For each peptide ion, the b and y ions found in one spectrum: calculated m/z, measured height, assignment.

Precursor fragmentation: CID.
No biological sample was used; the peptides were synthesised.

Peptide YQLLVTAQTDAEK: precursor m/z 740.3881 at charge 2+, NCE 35
(276.1554; 15) <y2>
(292.1292; 299) <b2>
(346.1665; 4) <y6^2+>
(347.1925; 26) <y3>
(405.2133; 279) <b3>
(432.2089; 1) <y8^2+>
(462.2195; 66) <y4>
(481.7431; 3) <y9^2+>
(518.2973; 174) <b4>
(538.2852; 3) <y10^2+>
(563.2672; 115) <y5>
(594.8271; 26) <y11^2+>
(617.3657; 283) <b5>
(658.8564; 12) <y12^2+>
(691.3257; 183) <y6>
(718.4134; 130) <b6>
(762.3629; 296) <y7>
(789.4505; 69) <b7>
(863.4105; 1000) <y8>
(917.5091; 45) <b8>
(962.4789; 714) <y9>
(1018.5568; 43) <b9>
(1075.5630; 391) <y10>
(1133.5837; 30) <b10>
(1188.6471; 468) <y11>
(1204.6208; 19) <b11>
(1316.7056; 6) <y12>
(1333.6635; 39) <b12>

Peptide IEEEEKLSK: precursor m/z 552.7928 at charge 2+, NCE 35
(234.1448; 80) <y2>
(238.1656; 1) <y4^2+>
(243.1339; 315) <b2>
(347.2289; 95) <y3>
(367.2082; 2) <y6^2+>
(372.1765; 52) <b3>
(431.7295; 219) <y7^2+>
(436.2240; 5) <b7^2+>
(475.3239; 151) <y4>
(479.7400; 12) <b8^2+>
(496.2508; 401) <y8^2+>
(501.2191; 61) <b4>
(604.3665; 164) <y5>
(630.2617; 64) <b5>
(733.4091; 231) <y6>
(758.3567; 48) <b6>
(862.4517; 1000) <y7>
(871.4407; 134) <b7>
(958.4728; 120) <b8>
(991.4942; 145) <y8>

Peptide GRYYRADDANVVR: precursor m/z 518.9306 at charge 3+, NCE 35
(175.1190; 117) <y1>
(187.1315; 9) <y3^2+>
(189.1002; 2) <b3^2+>
(214.1299; 34) <b2>
(244.1530; 3) <y4^2+>
(274.1874; 69) <y2>
(279.6715; 1) <y5^2+>
(337.1850; 1) <y6^2+>
(348.6824; 99) <b5^2+>
(373.2558; 62) <y3>
(377.1932; 19) <b3>
(384.2010; 23) <b6^2+>
(394.6985; 12) <y7^2+>
(430.2170; 5) <y8^2+>
(441.7145; 1000) <b7^2+>
(487.2987; 134) <y4>
(499.2279; 857) <b8^2+>
(534.7465; 29) <b9^2+>
(540.2565; 42) <b4>
(558.3358; 535) <y5>
(589.7993; 68) <y10^2+>
(591.7679; 289) <b10^2+>
(641.3022; 263) <b11^2+>
(671.3309; 370) <y11^2+>
(673.3628; 416) <y6>
(690.8364; 522) <b12^2+>
(696.3576; 4) <b5>
(749.3815; 10) <y12^2+>
(767.3947; 19) <b6>
(788.3897; 43) <y7>
(859.4268; 45) <y8>
(882.4217; 8) <b7>
(997.4486; 1) <b8>
(1068.4857; 1) <b9>
(1281.5970; 1) <b11>